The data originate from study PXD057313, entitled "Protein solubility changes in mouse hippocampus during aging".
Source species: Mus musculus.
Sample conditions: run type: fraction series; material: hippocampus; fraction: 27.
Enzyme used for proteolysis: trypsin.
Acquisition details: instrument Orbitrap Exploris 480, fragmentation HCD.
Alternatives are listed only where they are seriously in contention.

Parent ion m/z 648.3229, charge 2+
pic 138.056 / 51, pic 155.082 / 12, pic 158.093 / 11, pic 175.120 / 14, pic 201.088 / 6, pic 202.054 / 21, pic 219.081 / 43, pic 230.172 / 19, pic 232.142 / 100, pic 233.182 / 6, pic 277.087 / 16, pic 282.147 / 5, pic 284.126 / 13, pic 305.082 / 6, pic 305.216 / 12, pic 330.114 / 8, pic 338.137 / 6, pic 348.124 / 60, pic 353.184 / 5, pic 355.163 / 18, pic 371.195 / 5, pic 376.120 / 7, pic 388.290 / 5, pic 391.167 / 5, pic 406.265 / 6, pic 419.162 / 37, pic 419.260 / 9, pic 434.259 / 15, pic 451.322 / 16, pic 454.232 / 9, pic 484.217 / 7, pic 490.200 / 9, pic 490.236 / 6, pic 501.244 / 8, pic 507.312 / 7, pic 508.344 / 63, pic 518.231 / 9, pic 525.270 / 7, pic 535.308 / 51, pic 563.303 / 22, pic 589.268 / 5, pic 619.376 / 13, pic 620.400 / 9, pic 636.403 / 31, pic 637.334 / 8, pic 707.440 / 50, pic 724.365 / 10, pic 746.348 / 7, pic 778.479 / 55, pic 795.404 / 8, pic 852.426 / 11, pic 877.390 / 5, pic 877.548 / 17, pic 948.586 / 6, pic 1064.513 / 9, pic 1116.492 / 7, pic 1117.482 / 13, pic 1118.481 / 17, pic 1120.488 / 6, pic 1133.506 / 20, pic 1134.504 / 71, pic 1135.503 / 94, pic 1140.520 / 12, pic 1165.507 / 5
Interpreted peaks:
158.093	y1-17
175.120	y1
232.142	y2
305.216	intact tag
419.260	b1
484.217	y5-17
501.244	y5
637.334	b3
724.365	b4
746.348	y8
795.404	b5
852.426	b6
877.390	y9
1064.513	b8
Candidate sequences: {"[TMTpro]-NMSSAGPDGR": "99%"}
PTMs: a TMTpro tag on the N-terminus | Elemental formula: C45[13C]7H87N15[15N]2O19S | Monoisotopic mass: 1294.6260 Da | Cleavages seen: 8 of 9 | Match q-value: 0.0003 | Protein match: Plakophilin-2 (Pkp2, Q9CQ73) | Position in protein: 478-487 | Measured neutral mass: 1294.631 Da | Order not shown by the fragments: P7-D8